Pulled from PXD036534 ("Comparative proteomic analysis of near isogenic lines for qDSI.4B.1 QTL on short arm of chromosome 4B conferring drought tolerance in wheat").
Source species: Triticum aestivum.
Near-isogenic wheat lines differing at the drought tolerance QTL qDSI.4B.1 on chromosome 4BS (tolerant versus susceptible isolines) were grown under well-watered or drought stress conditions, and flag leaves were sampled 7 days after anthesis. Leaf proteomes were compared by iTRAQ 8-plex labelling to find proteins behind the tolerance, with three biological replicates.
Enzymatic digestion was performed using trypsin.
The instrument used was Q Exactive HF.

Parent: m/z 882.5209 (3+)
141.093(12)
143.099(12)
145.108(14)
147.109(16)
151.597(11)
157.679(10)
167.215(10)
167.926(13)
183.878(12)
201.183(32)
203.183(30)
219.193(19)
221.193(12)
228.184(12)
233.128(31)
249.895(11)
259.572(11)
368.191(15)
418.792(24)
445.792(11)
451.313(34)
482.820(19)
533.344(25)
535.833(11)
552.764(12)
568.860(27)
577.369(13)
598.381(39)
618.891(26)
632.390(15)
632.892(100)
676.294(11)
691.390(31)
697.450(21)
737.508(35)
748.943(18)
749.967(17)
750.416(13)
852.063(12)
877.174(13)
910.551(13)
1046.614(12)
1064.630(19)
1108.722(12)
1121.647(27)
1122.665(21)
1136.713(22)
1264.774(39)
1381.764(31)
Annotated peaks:
- internal PGGGV, 368.191
- b2^2, 418.792
- y1, 451.313
- b3^2, 482.820
- b4^2, 533.344
- b5^2, 568.860
- y2, 598.381
- b6^2, 632.892
- y11^2, 691.390
- y3, 697.450
- b1, 737.508
- y6, 910.551
- y8, 1064.630
- a5, 1108.722
- y9, 1121.647
- b5, 1136.713
- b6, 1264.774
- y11, 1381.764
Assignment: [iTRAQ8plex]-K[iTRAQ8plex]VQTAQPYGPGGGVVFK[iTRAQ8plex]
Match confidence: 99%
Not ruled out: none
PTMs: an iTRAQ 8-plex tag on the N-terminus, an iTRAQ 8-plex tag on K1 and an iTRAQ 8-plex tag on K17 | Chemical formula: C101[13C]21H197N30[15N]3O31 | Matched intensity: 53% | Bonds covered: 12 of 16 | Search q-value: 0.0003 | Neutral mass: 2644.541 Da